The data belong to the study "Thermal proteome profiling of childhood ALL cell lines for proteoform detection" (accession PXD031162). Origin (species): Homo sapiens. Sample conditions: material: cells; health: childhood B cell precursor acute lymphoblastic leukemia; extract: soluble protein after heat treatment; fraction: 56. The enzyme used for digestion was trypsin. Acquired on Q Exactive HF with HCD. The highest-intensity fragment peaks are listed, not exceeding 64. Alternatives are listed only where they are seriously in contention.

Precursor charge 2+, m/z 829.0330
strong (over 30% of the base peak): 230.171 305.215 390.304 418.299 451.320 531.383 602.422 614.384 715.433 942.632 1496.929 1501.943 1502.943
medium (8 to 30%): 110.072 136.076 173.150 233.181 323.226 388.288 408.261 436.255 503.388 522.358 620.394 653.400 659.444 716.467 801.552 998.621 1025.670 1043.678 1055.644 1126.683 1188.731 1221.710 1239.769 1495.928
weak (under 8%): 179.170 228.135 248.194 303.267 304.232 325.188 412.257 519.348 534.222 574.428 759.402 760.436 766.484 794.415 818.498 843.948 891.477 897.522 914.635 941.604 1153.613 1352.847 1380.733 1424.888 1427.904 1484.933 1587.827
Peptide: (tmtpro)-LLAGGLLTYK(tmtpro)
How sure: almost certain
Modifications: a TMTpro tag on the N-terminus and a TMTpro tag on K10
Formula: C66[13C]14H135N13[15N]4O19
Mass error: +2.6 ppm
Intensity explained: 56%
Bond coverage: 8 of 9
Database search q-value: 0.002
Protein match: Dual E2 ubiquitin-conjugating enzyme/E3 ubiquitin-protein ligase BIRC6 (BIRC6, Q9NR09)
Position in protein: 567-576
Taxon: Homo sapiens
Cleavage: one end was not made by the enzyme
Order not fixed by the main ion series: none
Annotation: y1 (451.320); y2 (614.384); y3 (715.433); y5 (941.604); y6 (998.621); y7 (1055.644); y8 (1126.683); y9 (1239.769); b1 (418.299); b2 (531.383); b3 (602.422); b4 (659.444); b5 (716.467); b7 (942.632); b8 (1043.678); b8-H2O (1025.670); b9-H2O (1188.731); a1 (390.304); a2 (503.388); a3 (574.428); a7 (914.635); internal GGL (228.135); immonium Y (136.076); whole tag (305.215)